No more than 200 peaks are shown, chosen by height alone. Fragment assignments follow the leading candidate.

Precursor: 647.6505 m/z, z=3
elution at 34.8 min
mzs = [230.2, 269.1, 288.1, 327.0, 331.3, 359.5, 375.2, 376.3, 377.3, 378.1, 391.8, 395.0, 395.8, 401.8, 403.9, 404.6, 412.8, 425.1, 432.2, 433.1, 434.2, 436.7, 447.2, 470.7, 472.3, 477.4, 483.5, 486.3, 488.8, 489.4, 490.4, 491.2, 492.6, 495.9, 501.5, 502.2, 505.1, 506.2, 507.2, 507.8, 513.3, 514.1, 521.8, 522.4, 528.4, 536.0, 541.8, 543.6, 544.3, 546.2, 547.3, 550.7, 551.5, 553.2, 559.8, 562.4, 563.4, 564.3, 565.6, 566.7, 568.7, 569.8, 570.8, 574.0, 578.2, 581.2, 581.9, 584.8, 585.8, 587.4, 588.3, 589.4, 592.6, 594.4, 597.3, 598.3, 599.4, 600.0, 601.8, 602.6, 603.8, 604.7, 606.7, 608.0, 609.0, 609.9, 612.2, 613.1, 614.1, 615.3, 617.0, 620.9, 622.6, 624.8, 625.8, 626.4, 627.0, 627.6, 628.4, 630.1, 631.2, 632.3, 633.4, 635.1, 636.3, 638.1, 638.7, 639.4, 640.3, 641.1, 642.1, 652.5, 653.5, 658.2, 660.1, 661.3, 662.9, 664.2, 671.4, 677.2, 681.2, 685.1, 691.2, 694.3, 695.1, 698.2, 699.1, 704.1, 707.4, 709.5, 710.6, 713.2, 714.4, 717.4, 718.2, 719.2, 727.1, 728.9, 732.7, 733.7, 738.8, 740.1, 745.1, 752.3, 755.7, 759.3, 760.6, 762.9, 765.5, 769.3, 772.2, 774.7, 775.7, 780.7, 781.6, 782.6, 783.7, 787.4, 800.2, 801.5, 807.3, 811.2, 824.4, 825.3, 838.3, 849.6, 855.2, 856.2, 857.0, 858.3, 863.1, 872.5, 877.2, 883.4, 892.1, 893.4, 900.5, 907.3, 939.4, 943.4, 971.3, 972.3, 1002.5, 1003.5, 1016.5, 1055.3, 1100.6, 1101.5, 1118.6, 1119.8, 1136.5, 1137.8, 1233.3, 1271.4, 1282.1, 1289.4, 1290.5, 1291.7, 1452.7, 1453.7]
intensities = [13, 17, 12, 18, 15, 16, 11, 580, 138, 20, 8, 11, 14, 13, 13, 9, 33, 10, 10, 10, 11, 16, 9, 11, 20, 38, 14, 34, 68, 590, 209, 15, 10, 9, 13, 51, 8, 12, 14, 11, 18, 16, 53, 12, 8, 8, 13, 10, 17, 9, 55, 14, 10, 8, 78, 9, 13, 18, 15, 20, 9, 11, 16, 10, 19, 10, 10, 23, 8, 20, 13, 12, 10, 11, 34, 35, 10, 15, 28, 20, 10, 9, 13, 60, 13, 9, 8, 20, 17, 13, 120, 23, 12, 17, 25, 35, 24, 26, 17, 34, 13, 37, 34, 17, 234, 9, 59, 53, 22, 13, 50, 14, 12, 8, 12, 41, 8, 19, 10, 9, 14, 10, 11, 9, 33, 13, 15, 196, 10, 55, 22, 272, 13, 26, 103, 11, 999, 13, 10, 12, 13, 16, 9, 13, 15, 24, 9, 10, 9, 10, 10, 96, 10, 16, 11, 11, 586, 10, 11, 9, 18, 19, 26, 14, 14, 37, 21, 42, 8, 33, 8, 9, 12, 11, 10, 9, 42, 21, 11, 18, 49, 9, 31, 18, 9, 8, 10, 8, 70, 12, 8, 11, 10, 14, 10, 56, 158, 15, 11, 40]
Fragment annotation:
376.3 y1
412.8 y5(2+)
489.4 y2
490.4 y2 isotope
597.3 b3
617.0 b8(2+)
636.3 b9-18(2+)
709.5 y4
710.6 y4 isotope
718.2 b10-18(2+) or b10-17(2+)
727.1 b10(2+)
774.7 b11-18(2+) or y11-17(2+)
783.7 b11(2+)
1002.5 b6
1003.5 b6 isotope
Plausible peptides:
1. (tmt)-FGYEEM(ox)DN(deam)GYLK(tmt) (0.25)
2. something unlisted (0.75)
Measured neutral mass: 1939.930 Da

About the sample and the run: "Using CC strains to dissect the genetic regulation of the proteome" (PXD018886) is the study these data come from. Sample from Mus musculus. Conditions of this sample: material: liver; strain: Collaborative Cross inbred strains (mixed); mixed: 10 Collaborative Cross mice of both sexes plus pooled reference channel. Enzymatic digestion was performed using trypsin. These are CID spectra acquired on Orbitrap Fusion Lumos. The fragment scans are low resolution (about ±0.5 m/z).